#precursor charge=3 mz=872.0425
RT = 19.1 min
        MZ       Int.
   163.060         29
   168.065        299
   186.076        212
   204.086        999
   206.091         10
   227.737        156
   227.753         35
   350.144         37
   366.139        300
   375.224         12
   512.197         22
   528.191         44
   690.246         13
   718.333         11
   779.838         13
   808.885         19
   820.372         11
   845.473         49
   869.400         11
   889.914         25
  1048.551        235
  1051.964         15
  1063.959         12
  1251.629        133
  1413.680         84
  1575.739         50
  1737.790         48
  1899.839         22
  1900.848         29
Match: unidentified
Neutral mass: 2613.106 Da

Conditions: The digest was prepared with trypsin. Acquired with HCD fragmentation.